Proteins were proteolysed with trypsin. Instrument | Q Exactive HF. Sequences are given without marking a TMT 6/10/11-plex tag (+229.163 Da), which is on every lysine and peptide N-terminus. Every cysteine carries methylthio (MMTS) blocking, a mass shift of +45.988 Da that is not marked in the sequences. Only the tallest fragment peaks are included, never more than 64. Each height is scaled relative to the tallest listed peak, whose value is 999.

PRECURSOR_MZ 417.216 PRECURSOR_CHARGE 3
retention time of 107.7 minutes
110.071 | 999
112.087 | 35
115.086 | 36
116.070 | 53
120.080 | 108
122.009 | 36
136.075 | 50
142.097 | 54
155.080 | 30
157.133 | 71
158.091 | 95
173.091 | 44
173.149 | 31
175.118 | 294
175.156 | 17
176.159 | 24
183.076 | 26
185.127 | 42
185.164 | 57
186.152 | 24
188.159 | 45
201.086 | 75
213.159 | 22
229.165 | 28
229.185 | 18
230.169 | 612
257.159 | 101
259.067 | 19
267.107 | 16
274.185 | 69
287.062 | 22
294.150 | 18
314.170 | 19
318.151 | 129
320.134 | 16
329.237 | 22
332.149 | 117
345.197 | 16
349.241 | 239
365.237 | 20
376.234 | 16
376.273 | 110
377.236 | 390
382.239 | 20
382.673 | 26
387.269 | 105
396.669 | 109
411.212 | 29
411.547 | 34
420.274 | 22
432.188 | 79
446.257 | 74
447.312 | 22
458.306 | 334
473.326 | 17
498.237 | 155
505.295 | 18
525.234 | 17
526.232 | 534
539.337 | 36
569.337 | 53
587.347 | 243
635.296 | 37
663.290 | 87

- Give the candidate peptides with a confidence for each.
  1. FCHEALVR	0.99

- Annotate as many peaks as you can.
  110.07 Imm-H; 112.09 Imm-R-NH3; 120.08 Imm-F; 157.13 int AL-CO; 158.09 y1-NH3; 173.09 int EA-CO; 175.12 y1; 183.08 int EA-H2O; 185.13 int AL; 185.16 int LV-CO; 201.09 int EA; 213.16 int LV; 230.17 whole tag; 257.16 y2-NH3; 259.07 int CH-CO; 267.11 int HE; 274.19 y2; 287.06 int CH; 314.17 int EAL; 332.15 b3++; 349.24 a1; 377.24 b1; 387.27 y3; 396.67 b4++; 411.21 prec-H2O+++; 411.55 prec-H2O+++ iso1; 432.19 b5++; 458.31 y4; 498.24 a2; 526.23 b2; 569.34 y5-H2O; 587.35 y5; 635.30 a3; 663.29 b3

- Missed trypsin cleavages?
  No site was missed.